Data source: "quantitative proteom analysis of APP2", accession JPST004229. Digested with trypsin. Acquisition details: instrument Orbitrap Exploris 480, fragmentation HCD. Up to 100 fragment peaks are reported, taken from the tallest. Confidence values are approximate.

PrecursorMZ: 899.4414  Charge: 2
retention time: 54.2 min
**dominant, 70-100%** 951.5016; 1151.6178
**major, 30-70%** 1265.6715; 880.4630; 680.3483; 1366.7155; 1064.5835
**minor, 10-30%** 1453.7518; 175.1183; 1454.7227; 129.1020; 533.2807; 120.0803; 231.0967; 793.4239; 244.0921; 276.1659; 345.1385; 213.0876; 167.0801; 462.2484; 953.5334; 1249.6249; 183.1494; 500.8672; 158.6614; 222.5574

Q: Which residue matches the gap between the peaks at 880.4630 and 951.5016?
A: The gap equals 71.0386 and corresponds to alanine (A), which has a residue mass of 71.0371.

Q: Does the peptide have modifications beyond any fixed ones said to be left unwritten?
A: The answer is no.

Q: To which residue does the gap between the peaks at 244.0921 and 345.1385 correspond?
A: The peaks are 101.0464 apart, matching threonine (T) with residue mass 101.0477.

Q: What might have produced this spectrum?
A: GGETSTNSIASIFAWTR
Match probability: 99%

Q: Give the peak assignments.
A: 175.1183 [y1]; 276.1659 [y2]; 462.2484 [y3]; 533.2807 [y4]; 680.3483 [y5]; 793.4239 [y6]; 880.4630 [y7]; 951.5016 [y8]; 1064.5835 [y9]; 1151.6178 [y10]; 1265.6715 [y11]; 1366.7155 [y12]; 1453.7518 [y13]; 244.0921 [b3]; 345.1385 [b4]; 213.0876 [ET-H2O internal]; 231.0967 [ET internal]; 120.0803 [imm. F]

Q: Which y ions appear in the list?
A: y1, y2, y3, y4, y5, y6, y7, y8, y9, y10, y11, y12 and y13.